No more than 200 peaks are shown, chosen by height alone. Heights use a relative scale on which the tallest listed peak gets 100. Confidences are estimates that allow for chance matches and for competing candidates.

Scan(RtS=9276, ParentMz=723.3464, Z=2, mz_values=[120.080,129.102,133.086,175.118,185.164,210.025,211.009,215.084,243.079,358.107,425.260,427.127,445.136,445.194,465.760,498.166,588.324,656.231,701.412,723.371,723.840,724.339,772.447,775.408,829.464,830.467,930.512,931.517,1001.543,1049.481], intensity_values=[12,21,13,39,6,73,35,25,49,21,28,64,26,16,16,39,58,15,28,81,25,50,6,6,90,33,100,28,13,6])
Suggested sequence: C[Pyro-carbamidomethyl]VDSATGAIYHLR [0.75]
Annotation: 175.118 -> y1; 215.084 -> a2; 243.079 -> b2; 358.107 -> b3; 425.260 -> y3; 427.127 -> b4-H2O; 445.136 -> b4; 465.760 -> y8^2; 498.166 -> b5-H2O; 588.324 -> y4; 656.231 -> b7-H2O; 701.412 -> y5; 772.447 -> y6; 829.464 -> y7; 830.467 -> y7+i; 930.512 -> y8; 931.517 -> y8+i; 1001.543 -> y9

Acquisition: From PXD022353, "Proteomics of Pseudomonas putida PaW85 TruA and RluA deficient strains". The sample originates from Pseudomonas putida KT2440. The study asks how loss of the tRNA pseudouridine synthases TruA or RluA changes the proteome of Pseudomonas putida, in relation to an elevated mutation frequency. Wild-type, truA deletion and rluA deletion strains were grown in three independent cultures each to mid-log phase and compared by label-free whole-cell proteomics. Sample conditions: strain: PaW85 (KT2440 isogenic); material: whole cells; genotype: truA deletion; medium: M9 glucose + casamino acids; time: mid-log phase. The protease here was trypsin. MS used: LTQ Orbitrap XL.